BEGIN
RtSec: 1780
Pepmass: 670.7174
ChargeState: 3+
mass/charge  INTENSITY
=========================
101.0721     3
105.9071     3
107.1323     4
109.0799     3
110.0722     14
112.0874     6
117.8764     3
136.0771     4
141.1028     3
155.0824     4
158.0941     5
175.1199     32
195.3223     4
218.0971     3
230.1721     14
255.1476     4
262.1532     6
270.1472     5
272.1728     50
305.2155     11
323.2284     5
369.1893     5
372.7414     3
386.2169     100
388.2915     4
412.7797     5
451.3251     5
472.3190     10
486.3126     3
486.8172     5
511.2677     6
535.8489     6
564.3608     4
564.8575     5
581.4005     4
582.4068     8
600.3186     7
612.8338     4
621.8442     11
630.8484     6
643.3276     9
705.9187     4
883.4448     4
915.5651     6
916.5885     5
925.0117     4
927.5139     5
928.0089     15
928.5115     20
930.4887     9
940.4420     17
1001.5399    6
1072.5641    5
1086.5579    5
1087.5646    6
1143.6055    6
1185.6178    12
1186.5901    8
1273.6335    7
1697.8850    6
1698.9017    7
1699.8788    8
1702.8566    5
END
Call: [TMTpro]-K[TMTpro]SFVGPGEVDGPGR (confidence 95%)
PTMs: a TMTpro tag on the N-terminus and a TMTpro tag on K1; Elemental formula: C77[13C]14H146N20[15N]4O26; Error: +5.6 ppm; Bonds covered: 8 of 13; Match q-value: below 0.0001; Source protein: Centrosomal protein of 170 kDa protein B (Cep170b, Q80U49); Location: 801-814; Taxon: Mus musculus
Fragment ions:
mz,ion
175.1199,y1 +R
386.2169,y4 +GPG
600.3186,y6 +VD
1186.5901,y12
1273.6335,y13 +S
412.7797,b2^2+ +[TMTpro]-K[TMTpro]S
486.3126,b3^2+ +F
535.8489,b4^2+ +V
564.3608,b5^2+ +G
705.9187,b8^2+ +PGE
158.0941,y1-NH3
369.1893,y4-NH3
112.0874,immonium R-NH3
305.2155,tag ion
564.8575,b5^2+ isotope

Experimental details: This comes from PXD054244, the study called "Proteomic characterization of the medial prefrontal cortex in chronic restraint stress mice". The sample was obtained from Mus musculus. Recorded for this sample: material: medial prefrontal cortex. The protein sample was treated with trypsin for digestion. Measured on Orbitrap Fusion Lumos.